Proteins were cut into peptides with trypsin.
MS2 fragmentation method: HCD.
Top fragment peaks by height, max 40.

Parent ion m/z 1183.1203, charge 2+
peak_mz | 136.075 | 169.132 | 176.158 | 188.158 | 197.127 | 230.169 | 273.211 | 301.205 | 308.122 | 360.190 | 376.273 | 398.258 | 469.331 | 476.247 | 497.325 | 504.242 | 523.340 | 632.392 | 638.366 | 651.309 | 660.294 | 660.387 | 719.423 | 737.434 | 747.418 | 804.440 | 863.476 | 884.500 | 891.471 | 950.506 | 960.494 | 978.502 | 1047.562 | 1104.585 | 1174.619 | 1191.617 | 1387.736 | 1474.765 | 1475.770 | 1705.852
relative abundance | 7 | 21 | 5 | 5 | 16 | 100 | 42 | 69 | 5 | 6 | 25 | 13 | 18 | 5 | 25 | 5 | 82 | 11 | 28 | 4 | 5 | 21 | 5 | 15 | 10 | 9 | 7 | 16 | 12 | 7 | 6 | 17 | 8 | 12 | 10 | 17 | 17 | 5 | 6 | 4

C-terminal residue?
K = lysine.

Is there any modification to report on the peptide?
Yes. On the peptide: a TMT 6/10/11-plex tag on the N-terminus and a TMT 6/10/11-plex tag on K18.

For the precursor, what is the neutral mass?
In daltons, 2364.226, from (m/z − 1.00728) × 2.

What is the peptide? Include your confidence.
[TMT6plex]-APVYSGSSPVSGYFVDFK[TMT6plex], 99%

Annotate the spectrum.
ion	m/z
imm. Y	136.075
int(PV-CO)	169.132
int(PV)	197.127
whole tag	230.169
a(1)	273.211
b(1)	301.205
int(YSG)	308.122
int(PVY)	360.190
y(1)	376.273
b(2)	398.258
a(3)	469.331
b(3)	497.325
int(PVYSG)	504.242
y(2)	523.340
a(4)	632.392
y(3)	638.366
int(PVSGYF)	651.309
b(4)	660.387
y(4)-H2O	719.423
y(4)	737.434
b(5)	747.418
b(6)	804.440
a(7)	863.476
y(5)	884.500
b(7)	891.471
a(8)	950.506
b(8)-H2O	960.494
b(8)	978.502
y(6)	1047.562
y(7)	1104.585
b(10)	1174.619
y(8)	1191.617
y(10)	1387.736
y(11)	1474.765
y(11) 13C	1475.770
y(14)	1705.852

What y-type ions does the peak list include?
y1, y2, y3, y4, y5, y6, y7, y8, y10, y11 and y14.